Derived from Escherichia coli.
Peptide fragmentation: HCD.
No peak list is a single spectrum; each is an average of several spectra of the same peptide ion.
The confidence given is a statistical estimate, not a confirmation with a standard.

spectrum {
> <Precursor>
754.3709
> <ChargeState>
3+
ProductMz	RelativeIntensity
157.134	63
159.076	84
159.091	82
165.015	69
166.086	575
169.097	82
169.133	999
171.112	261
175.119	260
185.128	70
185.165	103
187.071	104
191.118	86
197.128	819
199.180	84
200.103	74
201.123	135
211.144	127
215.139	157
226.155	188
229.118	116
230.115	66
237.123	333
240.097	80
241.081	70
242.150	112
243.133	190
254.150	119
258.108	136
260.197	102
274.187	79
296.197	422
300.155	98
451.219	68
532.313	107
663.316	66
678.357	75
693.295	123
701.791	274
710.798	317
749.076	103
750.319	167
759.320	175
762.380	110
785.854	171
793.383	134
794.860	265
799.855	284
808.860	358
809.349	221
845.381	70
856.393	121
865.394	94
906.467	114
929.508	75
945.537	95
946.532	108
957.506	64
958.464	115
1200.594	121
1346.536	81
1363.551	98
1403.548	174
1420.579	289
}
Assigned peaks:
166.086 → y1
237.123 → y2
532.313 → y5
258.108 → b2
1363.551 → b11
1420.579 → b12
710.798 → b12++
759.320 → b13++
808.860 → b14++
865.394 → b15++
240.097 → b2-H2O
241.081 → b2-NH3
1346.536 → b11-NH3
1403.548 → b12-NH3
701.791 → b12-H2O++
750.319 → b13-H2O++
799.855 → b14-H2O++
856.393 → b15-H2O++
230.115 → a2
254.150 → GPV internal
296.197 → PVV internal
809.349 → b14++ isotope
Call: QEMSIMHEETFGPVLPVVAF (probable, 90%)
Modifications: none
Protein: Lactaldehyde dehydrogenase (aldA, P25553)
Position in protein: 375-394
Protein's organism: Escherichia coli